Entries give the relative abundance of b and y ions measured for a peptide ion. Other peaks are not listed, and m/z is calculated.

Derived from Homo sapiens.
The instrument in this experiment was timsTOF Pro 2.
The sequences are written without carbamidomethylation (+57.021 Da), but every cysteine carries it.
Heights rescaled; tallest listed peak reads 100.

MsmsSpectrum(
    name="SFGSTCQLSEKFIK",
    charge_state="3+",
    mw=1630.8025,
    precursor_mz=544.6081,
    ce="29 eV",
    mz_array=[699.358,751.435,627.332,772.893,864.519,407.265,292.129,576.808,613.280,992.578,535.360,670.848,235.108,664.403,432.763,1152.608],
    intensity_array=[100.0,73.7,56.9,56.5,56.1,54.2,50.8,49.2,40.1,32.8,32.4,30.2,29.4,27.1,26.3,7.3],
    assignment=["y(12)^2","y(6)","y(10)^2","y(13)^2","y(7)","y(3)","b(3)","y(9)^2","b(11)^2","y(8)","y(4)","y(11)^2","b(2)","y(5)","y(7)^2","y(9)"]
)

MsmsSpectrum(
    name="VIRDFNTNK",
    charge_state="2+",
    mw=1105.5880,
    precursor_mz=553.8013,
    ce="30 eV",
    mz_array=[745.399,631.356,846.447,960.490,623.315,894.443,484.288,261.156,369.261],
    intensity_array=[100.0,70.6,63.2,59.6,49.3,44.1,36.8,36.0,35.3],
    assignment=["b(6)","b(5)","b(7)","b(8)","y(5)","y(7)","b(4)","y(2)","b(3)"]
)

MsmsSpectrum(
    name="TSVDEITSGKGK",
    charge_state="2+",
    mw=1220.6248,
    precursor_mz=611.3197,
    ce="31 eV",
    mz_array=[476.283,577.330,1075.527,934.484,288.155,532.225,332.229,389.251,819.457,1018.505,645.309,1120.584,403.182,1033.552,690.414],
    intensity_array=[100.0,66.3,65.6,63.8,60.6,60.0,59.4,58.7,58.7,55.0,53.1,50.6,41.3,40.6,23.8],
    assignment=["y(5)","y(6)","b(11)","y(9)","b(3)","b(5)","y(3)","y(4)","y(8)","b(10)","b(6)","y(11)","b(4)","y(10)","y(7)"]
)